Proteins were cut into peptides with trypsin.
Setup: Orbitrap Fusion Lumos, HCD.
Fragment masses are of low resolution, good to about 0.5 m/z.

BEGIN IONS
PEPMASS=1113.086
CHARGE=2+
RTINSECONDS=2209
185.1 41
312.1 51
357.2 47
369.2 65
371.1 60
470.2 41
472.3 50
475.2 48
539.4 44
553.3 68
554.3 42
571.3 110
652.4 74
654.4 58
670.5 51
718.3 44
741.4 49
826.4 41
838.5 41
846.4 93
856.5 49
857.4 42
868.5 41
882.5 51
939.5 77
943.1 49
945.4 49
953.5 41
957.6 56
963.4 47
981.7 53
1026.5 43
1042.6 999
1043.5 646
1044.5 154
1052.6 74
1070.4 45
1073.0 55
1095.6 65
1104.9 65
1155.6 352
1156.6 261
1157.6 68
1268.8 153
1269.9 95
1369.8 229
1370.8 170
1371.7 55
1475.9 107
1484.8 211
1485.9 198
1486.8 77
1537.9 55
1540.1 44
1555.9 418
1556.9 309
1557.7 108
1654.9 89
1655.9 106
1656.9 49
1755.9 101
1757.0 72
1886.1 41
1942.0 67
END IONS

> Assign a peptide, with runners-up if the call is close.
* LAVGETVADTLLPVQNEYHR (secure, 99%)

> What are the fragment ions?
312.1 is y2 | 475.2 is y3 | 718.3 is y5 | 846.4 is y6 | 945.4 is y7 | 1042.6 is y8 | 1155.6 is y9 | 1268.8 is y10 | 1369.8 is y11 | 1484.8 is y12 | 1555.9 is y13 | 1654.9 is y14 | 1755.9 is y15 | 943.1 is y16 2+ | 1942.0 is y17 | 185.1 is b2 | 470.2 is b5 | 571.3 is b6 | 670.5 is b7 | 741.4 is b8 | 856.5 is b9 | 957.6 is b10 | 1537.9 is y13-H2O | 553.3 is b6-H2O | 652.4 is b7-H2O | 838.5 is b9-H2O | 939.5 is b10-H2O | 1052.6 is b11-H2O | 1886.1 is a18 | 1043.5 is y8 iso1 | 1156.6 is y9 iso1 | 1269.9 is y10 iso1 | 1370.8 is y11 iso1 | 1485.9 is y12 iso1 | 1556.9 is y13 iso1 | 1655.9 is y14 iso1 | 1757.0 is y15 iso1

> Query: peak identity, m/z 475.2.
m/z 475.2 = y3; the last 3 residues (YHR), charge 1+.

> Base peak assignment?
Ion y8 is the peak at m/z 1042.6: the last 8 residues (PVQNEYHR), charge 1+.

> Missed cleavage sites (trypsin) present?
No missed sites.